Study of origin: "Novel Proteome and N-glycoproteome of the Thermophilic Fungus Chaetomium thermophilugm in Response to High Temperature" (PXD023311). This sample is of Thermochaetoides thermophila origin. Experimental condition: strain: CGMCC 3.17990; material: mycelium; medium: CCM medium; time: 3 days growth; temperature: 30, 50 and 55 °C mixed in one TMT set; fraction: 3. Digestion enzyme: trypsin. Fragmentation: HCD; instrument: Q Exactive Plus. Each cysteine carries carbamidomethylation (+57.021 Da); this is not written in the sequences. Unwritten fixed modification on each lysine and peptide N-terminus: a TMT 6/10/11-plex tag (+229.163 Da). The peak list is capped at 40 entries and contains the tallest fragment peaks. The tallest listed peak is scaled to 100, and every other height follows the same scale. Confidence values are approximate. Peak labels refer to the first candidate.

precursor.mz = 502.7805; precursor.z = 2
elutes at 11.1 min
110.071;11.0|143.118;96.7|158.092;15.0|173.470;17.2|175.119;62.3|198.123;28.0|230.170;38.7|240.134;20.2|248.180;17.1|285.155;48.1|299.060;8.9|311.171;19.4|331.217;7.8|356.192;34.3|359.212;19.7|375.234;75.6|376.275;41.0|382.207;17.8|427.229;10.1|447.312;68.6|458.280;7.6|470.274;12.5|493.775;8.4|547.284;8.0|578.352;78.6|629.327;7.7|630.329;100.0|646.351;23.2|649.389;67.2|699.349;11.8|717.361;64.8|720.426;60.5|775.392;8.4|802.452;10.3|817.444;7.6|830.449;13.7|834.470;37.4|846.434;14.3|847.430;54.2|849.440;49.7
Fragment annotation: 175.119 is y1, 375.234 is y3, 547.284 is y5, 646.351 is y6, 359.212 is b1, 458.280 is b2, 630.329 is b4, 717.361 is b5, 830.449 is b6, 158.092 is y1-NH3, 629.327 is y6-NH3, 699.349 is b5-H2O, 331.217 is a1, 802.452 is a6, 493.775 is parent-H2O^2, 230.170 is cleaved tag
Candidate: EVGDSIR
Chance of being right: 99%
Elemental formula: C39[13C]4H74N11[15N]O15 | Precursor mass error: -3.6 ppm | Explained intensity: 36% | Backbone bonds with an ion: 5 of 6 | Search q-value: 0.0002 | Precursor neutral mass: 1003.546 Da | Order not fixed by the main ion series: G3-D4